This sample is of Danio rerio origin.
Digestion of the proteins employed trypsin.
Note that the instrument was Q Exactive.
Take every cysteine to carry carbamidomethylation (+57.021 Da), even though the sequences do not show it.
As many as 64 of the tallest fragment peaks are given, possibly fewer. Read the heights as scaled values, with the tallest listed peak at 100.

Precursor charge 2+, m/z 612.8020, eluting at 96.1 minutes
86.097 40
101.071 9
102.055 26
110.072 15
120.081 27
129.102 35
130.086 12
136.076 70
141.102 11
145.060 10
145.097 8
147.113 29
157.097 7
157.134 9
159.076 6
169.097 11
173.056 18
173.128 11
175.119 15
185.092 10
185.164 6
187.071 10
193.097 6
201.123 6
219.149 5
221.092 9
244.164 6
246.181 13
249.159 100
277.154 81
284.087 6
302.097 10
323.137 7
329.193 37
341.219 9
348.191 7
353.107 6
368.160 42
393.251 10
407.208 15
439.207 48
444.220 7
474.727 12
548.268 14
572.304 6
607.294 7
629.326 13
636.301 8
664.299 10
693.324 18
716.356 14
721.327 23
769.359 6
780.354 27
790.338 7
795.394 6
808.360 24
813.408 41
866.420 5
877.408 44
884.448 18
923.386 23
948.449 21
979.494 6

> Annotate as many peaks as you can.
y1 = 147.113, y6 = 636.301, y7 = 693.324, y8 = 780.354, y9 = 877.408, y9²⁺ = 439.207, y10 = 948.449, y10²⁺ = 474.727, b2 = 277.154, b3 = 348.191, y1-H2O = 129.102, y1-NH3 = 130.086, y6-CH4SO = 572.304, y7-CH4SO = 629.326, y8-CH4SO = 716.356, y9-CH4SO = 813.408, y9-CH4SO²⁺ = 407.208, y10-CH4SO = 884.448, a2 = 249.159, int(AP-CO) = 141.102, int(SG) = 145.060, int(PS-CO) = 157.097, int(GT) = 159.076, int(AP) = 169.097, int(PS) = 185.092, Imm-L/I = 86.097, Imm-Y = 136.076

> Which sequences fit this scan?
YLAPSGPSGTM(ox)K (confidence 0.99)
Another precursor seems to contribute: DGEDSGGYDGPR/2 at m/z 612.74, with b2 = 173.056, y1 = 175.119, b3 = 302.097, y3 = 329.193, y4 = 444.220, y7 = 721.327, y8 = 808.360, y9 = 923.386